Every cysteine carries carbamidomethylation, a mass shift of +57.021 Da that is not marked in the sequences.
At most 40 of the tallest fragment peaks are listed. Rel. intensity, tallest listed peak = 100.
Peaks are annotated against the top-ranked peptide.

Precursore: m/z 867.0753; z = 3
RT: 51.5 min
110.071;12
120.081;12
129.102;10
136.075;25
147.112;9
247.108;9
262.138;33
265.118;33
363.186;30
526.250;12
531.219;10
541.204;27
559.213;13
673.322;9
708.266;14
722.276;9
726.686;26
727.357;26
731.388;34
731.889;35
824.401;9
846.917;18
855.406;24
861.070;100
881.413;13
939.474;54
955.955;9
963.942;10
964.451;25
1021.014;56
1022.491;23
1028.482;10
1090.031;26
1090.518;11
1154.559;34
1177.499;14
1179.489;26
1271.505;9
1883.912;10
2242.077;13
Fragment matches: 147.112 is y1 +K | 262.138 is y2 +D | 363.186 is y3 +T | 526.250 is y4 +Y | 673.322 is y5 +F | 731.388 is y12(2+) | 939.474 is y15(2+) +WTE | 726.686 is y17(3+) +HY | 559.213 is b4 | 722.276 is b5 +Y | 129.102 is y1-H2O | 541.204 is b4-H2O | 881.413 is b14-H2O(2+) | 1028.482 is b16-H2O(2+) | 265.118 is a2 | 531.219 is a4 | 861.070 is precursor-H2O(3+) | 110.071 is Imm-H | 120.081 is Imm-F | 136.075 is Imm-Y | 731.889 is y12(2+) iso1
Ranked matches: {"EYEHYWTELRGTTLFFYTDK": "90%"}
Mods: none; Theoretical neutral mass: 2598.2067 Da; Precursor mass error: -1.0 ppm; Intensity explained: 58%; Backbone bonds with an ion: 9 of 19; From protein: Signal-transducing adaptor protein 1 (STAP1, Q9ULZ2); Protein positions: 41-60; Organism: Homo sapiens; Measured neutral mass: 2598.204 Da

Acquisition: The sample is from Homo sapiens. Digestion enzyme: trypsin. Tandem mass spectra were obtained by HCD.